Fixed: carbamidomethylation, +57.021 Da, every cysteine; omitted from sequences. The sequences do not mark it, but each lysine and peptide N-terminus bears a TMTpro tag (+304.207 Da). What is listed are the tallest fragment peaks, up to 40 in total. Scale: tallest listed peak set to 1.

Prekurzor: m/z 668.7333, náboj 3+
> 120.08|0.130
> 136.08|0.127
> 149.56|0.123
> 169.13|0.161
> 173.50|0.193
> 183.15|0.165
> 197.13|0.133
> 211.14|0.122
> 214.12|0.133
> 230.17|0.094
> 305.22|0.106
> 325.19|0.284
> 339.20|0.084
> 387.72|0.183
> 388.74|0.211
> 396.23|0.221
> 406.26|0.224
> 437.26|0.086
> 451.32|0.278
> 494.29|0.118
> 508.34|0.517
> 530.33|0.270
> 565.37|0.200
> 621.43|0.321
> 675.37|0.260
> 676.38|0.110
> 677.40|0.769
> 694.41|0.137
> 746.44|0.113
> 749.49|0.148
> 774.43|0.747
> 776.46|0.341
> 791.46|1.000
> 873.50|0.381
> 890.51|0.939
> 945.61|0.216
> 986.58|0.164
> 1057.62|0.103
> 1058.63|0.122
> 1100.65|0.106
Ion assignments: 451.32: y1, 565.37: y2, 694.41: y3, 791.46: y4, 396.23: y4++, 530.33: b3, 677.40: b4, 776.46: b5, 890.51: b6, 1100.65: b8, 774.43: y4-NH3, 387.72: y4-NH3++, 183.15: internal PL-CO, 211.14: internal PL, 214.12: internal VN, 325.19: internal NPL, 120.08: Imm-F, 305.22: cleaved tag
Peptide: GPAFVNPLIPENK - almost certain
Chemical formula: C81[13C]14H152N18[15N]4O24
Monoisotopic mass: 2003.1701 Da
Matched intensity: 60%
Protein match: Acyl-coenzyme A thioesterase 9, mitochondrial (Acot9, Q9R0X4)
Position in protein: 212-224
Measured neutral mass: 2003.178 Da
Stretches of unproven order: G1-A3, P7-L8

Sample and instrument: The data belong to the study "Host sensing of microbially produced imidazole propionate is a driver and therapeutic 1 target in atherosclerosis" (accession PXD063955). Sample from Mus musculus. Protein cleavage by trypsin. MS/MS on Orbitrap Fusion, fragmentation by HCD.